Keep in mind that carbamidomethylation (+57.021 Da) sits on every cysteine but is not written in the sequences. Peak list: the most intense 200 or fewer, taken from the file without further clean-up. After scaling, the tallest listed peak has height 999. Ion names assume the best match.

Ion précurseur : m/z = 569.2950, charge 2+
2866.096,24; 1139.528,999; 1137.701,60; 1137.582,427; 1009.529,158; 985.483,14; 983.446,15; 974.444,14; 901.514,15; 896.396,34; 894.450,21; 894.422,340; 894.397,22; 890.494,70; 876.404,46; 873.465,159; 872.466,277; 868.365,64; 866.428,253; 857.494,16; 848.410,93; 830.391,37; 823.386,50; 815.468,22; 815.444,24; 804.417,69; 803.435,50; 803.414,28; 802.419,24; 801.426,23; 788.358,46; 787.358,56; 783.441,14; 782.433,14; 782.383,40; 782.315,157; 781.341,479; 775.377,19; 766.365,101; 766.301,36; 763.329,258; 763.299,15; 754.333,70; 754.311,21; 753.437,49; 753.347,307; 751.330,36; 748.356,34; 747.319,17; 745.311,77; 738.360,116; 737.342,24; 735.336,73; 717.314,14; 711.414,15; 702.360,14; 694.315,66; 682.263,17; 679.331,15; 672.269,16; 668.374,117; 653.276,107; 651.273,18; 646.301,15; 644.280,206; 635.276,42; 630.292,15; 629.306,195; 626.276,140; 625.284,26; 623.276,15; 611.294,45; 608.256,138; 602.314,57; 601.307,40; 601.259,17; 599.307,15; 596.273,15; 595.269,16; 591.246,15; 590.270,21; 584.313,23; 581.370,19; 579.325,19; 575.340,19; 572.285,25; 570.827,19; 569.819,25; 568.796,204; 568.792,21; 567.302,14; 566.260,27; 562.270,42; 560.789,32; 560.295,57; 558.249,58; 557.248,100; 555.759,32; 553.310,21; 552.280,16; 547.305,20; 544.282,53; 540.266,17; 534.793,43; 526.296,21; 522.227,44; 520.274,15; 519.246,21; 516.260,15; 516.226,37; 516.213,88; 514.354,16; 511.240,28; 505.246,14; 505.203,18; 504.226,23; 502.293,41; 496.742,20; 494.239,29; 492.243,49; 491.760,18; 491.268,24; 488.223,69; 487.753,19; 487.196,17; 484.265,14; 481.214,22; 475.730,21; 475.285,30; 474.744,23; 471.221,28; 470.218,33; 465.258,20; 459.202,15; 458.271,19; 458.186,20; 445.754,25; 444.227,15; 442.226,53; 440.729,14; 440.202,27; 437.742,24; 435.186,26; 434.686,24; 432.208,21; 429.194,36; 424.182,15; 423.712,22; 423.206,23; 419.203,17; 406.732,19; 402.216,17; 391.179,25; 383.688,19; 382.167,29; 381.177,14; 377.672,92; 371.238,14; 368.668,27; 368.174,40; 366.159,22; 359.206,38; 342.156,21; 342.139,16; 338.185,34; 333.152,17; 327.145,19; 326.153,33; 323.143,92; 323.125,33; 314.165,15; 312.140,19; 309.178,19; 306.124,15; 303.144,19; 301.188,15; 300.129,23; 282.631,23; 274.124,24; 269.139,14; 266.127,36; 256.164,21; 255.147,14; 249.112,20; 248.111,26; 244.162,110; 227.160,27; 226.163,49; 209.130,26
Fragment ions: 244.162 y2, 248.111 b3-18, 266.127 b3, 323.143 b4, 338.185 int. SHI, 342.156 int. HGF, 382.167 b8-18(2+), 391.179 b8(2+), 459.202 int. FSSH, 470.218 b5, 557.248 b6, 558.249 b6 13C, 560.295 precursor-18(2+), 560.789 precursor-17(2+), 626.276 b7-18, 644.280 b7, 668.374 y6, 753.347 a8, 763.329 b8-18, 781.341 b8, 815.444 y7, 866.428 a9, 872.466 y8, 873.465 y8 13C, 876.404 b9-18, 894.422 b9, 1009.529 y9, 1137.582 precursor
Assignment: AGHGFSSHIPK
Est. probability: 50%
Also possible: AGHGFSSHLPK (50%)
Observed mass: 1136.575 Da

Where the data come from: Organism of origin: Adineta vaga. The sample: material: whole animal soluble protein extract. Digestion of the proteins employed trypsin. The instrument was timsTOF Pro.